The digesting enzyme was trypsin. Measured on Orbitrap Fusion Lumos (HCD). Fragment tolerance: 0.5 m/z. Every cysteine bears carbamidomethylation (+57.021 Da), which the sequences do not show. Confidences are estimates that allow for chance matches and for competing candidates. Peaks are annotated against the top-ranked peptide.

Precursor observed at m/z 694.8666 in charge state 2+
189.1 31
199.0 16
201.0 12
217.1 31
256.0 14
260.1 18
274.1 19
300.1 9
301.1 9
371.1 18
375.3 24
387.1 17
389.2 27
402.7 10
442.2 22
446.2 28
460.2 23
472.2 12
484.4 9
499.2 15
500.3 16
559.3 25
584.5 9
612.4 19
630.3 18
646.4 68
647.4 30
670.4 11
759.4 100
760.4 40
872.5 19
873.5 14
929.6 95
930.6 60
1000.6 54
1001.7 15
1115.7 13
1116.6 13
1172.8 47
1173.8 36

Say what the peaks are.
260.1  y2
375.3  y3
446.2  y4
559.3  y5
646.4  y6
759.4  y7
872.5  y8
929.6  y9
1000.6  y10
1115.7  y11
1172.8  y12
217.1  b2
274.1  b3
389.2  b4
460.2  b5
630.3  b7
199.0  b2-H2O
256.0  b3-H2O
371.1  b4-H2O
442.2  b5-H2O
499.2  b6-H2O
612.4  b7-H2O
189.1  a2
647.4  y6+i
760.4  y7+i
930.6  y9+i
1001.7  y10+i
1173.8  y12+i

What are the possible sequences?
#1 DTGDAGLISLADLK | very strong, 99%

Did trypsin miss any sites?
Missed cleavages: none.

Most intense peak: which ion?
m/z: 759.4 | Ion: y7 | Description: the last 7 residues (ISLADLK), charge 1+

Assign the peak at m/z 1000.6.
It is y10 at m/z 1000.6: the last 10 residues (AGLISLADLK), charge 1+.